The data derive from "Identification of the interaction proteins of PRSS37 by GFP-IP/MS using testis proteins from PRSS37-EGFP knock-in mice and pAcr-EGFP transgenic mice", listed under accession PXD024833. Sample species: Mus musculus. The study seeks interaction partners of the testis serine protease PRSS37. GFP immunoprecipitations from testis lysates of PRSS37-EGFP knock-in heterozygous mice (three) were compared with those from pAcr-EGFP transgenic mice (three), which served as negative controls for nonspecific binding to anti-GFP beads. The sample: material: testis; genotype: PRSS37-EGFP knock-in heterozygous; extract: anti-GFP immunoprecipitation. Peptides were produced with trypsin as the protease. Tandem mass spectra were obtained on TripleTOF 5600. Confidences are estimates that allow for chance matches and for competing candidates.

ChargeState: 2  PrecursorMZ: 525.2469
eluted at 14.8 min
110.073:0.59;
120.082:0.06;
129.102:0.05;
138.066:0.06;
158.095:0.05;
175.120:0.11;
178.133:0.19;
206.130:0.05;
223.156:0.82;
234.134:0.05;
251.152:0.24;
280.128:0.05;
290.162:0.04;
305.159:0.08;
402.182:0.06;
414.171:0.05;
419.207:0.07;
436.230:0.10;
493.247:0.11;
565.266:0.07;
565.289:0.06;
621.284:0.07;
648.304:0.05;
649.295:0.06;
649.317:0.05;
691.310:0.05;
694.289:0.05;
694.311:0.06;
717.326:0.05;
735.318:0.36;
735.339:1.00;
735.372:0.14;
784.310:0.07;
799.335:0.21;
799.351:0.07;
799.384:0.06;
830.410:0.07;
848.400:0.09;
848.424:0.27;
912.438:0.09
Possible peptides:
#1 HISM(ox)ENFR - confident
Modifications: oxidation on M4; Chemical formula: C44H68N14O14S; Mass error: +3.1 ppm; Explained intensity: 67%; Cleavages seen: 5 of 7; Measured neutral mass: 1048.479 Da; Residues the ladder does not order: S3-M4, N6-F7
Assigned peaks:
mz,ion
175.12,y1+ +R
436.23,y3+ +NF
565.27,y4+ +E
799.34,y6+ +SM(ox)
912.44,y7+ +I
251.15,b2+ +HI
158.10,y1-NH3+
305.16,y2-NH3+
419.21,y3-NH3+
694.29,y5-H2O+
735.34,y6-CH4SO+
848.42,y7-CH4SO+
223.16,a2+
493.25,precursor-CH4SO++
110.07,Imm-H
120.08,Imm-F